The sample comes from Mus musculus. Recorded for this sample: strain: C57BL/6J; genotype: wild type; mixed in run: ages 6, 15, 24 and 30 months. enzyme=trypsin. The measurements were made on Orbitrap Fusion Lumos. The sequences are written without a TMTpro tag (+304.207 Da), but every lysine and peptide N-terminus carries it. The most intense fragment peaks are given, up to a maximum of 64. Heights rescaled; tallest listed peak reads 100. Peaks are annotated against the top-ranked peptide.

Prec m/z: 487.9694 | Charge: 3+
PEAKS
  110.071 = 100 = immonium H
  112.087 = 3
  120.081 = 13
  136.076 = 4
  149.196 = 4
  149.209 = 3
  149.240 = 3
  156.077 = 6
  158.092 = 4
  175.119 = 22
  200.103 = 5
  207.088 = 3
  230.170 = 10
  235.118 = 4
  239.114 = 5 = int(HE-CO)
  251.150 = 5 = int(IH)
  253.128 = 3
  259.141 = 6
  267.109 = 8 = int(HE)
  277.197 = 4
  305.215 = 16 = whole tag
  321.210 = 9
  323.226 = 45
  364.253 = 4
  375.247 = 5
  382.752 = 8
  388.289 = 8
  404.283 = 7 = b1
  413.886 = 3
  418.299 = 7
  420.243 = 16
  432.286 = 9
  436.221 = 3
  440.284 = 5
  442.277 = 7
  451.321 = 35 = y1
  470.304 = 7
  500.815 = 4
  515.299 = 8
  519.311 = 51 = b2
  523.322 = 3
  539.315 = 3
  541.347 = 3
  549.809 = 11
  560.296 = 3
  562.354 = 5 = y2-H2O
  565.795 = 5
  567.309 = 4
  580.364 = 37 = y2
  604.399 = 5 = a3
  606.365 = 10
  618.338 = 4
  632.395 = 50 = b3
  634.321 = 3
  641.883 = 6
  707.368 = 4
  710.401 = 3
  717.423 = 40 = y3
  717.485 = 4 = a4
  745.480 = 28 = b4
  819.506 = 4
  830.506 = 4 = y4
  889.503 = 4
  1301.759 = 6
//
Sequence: VDLIHEK
Confidence: 99%
PTMs: only the fixed ones; Molecular formula: C54[13C]14H114N12[15N]4O18; Theoretical neutral mass: 1460.8848 Da; Backbone bonds with an ion: 6 of 6; Source protein: Integrin alpha-L (Itgal, P24063); Location: 1078-1084; Protein's organism: Mus musculus